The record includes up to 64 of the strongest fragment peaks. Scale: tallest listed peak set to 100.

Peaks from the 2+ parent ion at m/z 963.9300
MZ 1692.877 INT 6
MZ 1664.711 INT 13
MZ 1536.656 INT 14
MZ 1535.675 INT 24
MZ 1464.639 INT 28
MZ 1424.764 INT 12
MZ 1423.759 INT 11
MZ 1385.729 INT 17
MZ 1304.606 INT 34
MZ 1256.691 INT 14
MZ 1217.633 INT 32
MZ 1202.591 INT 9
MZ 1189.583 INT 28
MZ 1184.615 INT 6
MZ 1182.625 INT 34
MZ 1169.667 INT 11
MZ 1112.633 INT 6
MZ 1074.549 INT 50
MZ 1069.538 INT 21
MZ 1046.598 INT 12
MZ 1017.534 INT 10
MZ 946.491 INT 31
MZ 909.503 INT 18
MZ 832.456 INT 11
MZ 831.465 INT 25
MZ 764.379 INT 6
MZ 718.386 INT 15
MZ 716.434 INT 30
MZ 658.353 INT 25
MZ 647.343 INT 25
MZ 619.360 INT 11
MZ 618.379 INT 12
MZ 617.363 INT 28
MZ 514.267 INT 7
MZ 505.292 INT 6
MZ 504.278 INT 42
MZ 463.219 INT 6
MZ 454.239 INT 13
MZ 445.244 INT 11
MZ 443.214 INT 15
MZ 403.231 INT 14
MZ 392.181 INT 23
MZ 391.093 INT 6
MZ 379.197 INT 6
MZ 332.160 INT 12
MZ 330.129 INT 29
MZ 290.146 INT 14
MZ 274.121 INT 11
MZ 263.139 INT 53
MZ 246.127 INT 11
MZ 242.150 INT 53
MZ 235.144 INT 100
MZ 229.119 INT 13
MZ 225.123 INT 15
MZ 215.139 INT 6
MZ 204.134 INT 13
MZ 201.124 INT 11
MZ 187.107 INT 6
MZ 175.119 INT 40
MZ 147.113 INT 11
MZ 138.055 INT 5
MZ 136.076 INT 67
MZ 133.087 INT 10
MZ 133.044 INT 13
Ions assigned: y1 +R at 175.119, y2 +D at 290.146, y3 +I at 403.231, y4 +T at 504.278, y5 +L at 617.363, y6 +V at 716.434, y7 +D at 831.465, y8 +D at 946.491, y9 +A at 1017.534, y10 +G at 1074.549, y11 +D at 1189.583, y12 +D at 1304.606, y13 +C(+57.02) at 1464.639, y14 +A at 1535.675, y15 +E at 1664.711, b2 +YV at 263.139, b3 +E at 392.181, b4 +A at 463.219, a2 at 235.144, internal VE-28 at 201.124, internal LT at 215.139, internal VE at 229.119, internal DDV at 330.129, internal C(+57.02)DD at 391.093, internal DDVL at 443.214, imm C(cam) at 133.044, imm Y at 136.076
Candidate: YVEAC(+57.02)DDGADDVLTIDR
Estimated confidence: 0.90
Mods: carbamidomethylation on C5
Explained intensity: 59%
Bond coverage: 15 of 16
Protein match: Phosphatidylinositol-3-phosphatase SAC1 (SACM1L, Q9NTJ5)
Species: Homo sapiens
Precursor neutral mass: 1925.845 Da
Order taken from the database: Y1-V2

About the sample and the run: Sample origin: Homo sapiens. Experimental condition: material: colon mucosa biopsy (sigmoid); clinical group: ulcerative colitis (non-inflamed tissue); method: nanoLC C18, Q Exactive Plus, positive DDA, label-free. For these spectra the fragmentation method was HCD.